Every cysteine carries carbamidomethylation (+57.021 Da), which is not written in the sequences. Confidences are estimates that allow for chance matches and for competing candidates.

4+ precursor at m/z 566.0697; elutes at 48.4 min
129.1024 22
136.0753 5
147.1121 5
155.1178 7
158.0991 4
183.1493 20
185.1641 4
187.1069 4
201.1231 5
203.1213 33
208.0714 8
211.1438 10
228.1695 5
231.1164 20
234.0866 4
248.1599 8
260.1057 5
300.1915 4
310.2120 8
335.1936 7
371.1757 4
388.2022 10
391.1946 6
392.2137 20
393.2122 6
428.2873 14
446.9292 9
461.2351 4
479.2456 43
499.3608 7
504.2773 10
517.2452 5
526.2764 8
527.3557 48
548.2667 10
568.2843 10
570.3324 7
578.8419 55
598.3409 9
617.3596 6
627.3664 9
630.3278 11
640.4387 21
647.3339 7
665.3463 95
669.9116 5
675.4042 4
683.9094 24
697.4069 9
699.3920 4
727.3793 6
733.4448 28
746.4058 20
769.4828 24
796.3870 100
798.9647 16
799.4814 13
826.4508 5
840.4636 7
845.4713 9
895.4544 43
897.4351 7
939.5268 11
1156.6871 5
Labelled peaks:
147.1121: y1
248.1599: y2
335.1936: y3
392.2137: y4
479.2456: y5
665.3463: y7
796.3870: y8
895.4544: y9
228.1695: b2
428.2873: b4
527.3557: b5
640.4387: b6
769.4828: b7
578.8419: b10^2
627.3664: b11^2
683.9094: b12^2
733.4448: b13^2
798.9647: b14^2
129.1024: y1-H2O
461.2351: y5-H2O
548.2667: y6-H2O
647.3339: y7-H2O
211.1438: b2-NH3
570.3324: b10-NH3^2
499.3608: a5
187.1069: internal VS
201.1231: internal SL
203.1213: internal VM-CO
231.1164: internal VM
260.1057: internal MQ
300.1915: internal VSL
310.2120: internal PLV
388.2022: internal KMQ
517.2452: internal EKMQ
Candidate: KVSLVLEKMQPLVMVSSGSTK [0.99]
Formula: C99H177N25O30S2
Calculated mass: 2260.2535 Da
Explained intensity: 75%
Taxon: Homo sapiens
Neutral mass: 2260.250 Da
Order taken from the database: K1-V2, S3-L4, K8-Q10, V15-S16

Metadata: Material from Homo sapiens was analysed. The protein sample was treated with trypsin for digestion. Fragmentation type: HCD.